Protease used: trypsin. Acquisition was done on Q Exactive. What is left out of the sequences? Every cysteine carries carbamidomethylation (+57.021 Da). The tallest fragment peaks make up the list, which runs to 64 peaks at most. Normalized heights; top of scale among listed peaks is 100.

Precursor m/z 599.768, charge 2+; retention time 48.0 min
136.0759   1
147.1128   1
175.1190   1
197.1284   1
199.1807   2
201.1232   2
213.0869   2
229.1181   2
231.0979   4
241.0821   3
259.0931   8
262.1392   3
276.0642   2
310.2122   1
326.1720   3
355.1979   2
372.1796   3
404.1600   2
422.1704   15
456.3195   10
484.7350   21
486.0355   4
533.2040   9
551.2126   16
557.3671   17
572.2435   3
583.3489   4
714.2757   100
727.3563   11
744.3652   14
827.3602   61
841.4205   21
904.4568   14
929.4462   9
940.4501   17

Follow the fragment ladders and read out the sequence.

For the precursor at m/z 599.768 in charge state 2+, the neutral mass is 1197.521 Da.

The y ions, taken from the C-terminus, build up from water plus a proton (19.018):
y1 147.1128: +128.0950 = K
y2 262.1392: +115.0264 = D
y3 422.1704: +160.0312 = C(+57.02)
y4 551.2126: +129.0422 = E
y5 714.2757: +163.0631 = Y
y6 827.3602: +113.0845 = L/I
y7 940.4501: +113.0899 = L/I
What is left from the last y ion to MH+: 258.08 = a gap consistent with E + E

Series: b; read from: N-terminus; start: a proton (1.007):
b2 259.0931: +258.0858 = a gap consistent with E + E
b3 372.1796: +113.0865 = L/I

These steps get as far as [258.0858 Da]LLYECDK, leaving the gaps open. L is written for L/I.

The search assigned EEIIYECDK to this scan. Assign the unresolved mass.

EE weighs 258.085, for the gap of 258.0858.
Peptide mass: 1197.522 Da (calculated).

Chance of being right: 99%
Peaks accounted for:
136.0759,immonium Y
147.1128,y1
231.0979,a2
241.0821,b2-H2O
259.0931,b2
262.1392,y2
276.0642,internal CD
372.1796,b3
404.1600,y3-H2O
422.1704,y3
533.2040,y4-H2O
551.2126,y4
714.2757,y5
827.3602,y6
940.4501,y7